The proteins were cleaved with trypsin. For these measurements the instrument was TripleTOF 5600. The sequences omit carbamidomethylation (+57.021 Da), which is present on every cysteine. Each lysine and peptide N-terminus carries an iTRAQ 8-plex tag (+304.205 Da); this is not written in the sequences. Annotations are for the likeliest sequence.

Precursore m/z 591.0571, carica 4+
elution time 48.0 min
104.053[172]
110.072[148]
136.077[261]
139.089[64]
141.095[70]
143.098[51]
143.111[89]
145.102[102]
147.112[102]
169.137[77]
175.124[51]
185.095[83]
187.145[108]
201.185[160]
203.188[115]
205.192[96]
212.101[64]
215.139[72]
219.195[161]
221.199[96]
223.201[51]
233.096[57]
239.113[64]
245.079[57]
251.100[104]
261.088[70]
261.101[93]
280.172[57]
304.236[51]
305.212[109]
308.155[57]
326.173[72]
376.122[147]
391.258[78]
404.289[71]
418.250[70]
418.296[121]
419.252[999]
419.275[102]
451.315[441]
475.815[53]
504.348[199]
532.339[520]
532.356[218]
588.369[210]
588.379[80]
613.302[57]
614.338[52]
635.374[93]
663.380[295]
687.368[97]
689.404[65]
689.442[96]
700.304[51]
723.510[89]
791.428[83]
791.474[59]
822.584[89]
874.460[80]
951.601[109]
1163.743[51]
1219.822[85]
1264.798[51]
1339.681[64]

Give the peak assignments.
419.25 (b1), 532.34 (b2), 451.32 (y1), 663.38 (b3), 136.08 (Y immonium), 504.35 (a2), 104.05 (M immonium), 110.07 (H immonium), 305.21 (whole tag), 187.15 (int. TL-CO), 635.37 (a3), 791.43 (b4), 874.46 (b5-H2O), 588.38 (y2), 391.26 (a1), 215.14 (int. TL), 261.09 (int. ME), 239.11 (int. TH), 233.10 (int. ME-CO), 613.30 (y7++)

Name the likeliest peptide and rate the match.
NLMQTLMEDYETHK
Posterior probability: 99%

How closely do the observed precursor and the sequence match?
The calculated m/z is 591.0564, so the error is +1.1 ppm.

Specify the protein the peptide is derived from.
A-kinase anchor protein 2 C-terminal domain-containing protein (PALM2AKAP2, A0ABI7WIE6), residues 1263 to 1276.

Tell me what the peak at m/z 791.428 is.
m/z 791.428 is identified as b4, representing the first 4 residues (NLMQ), charge 1+.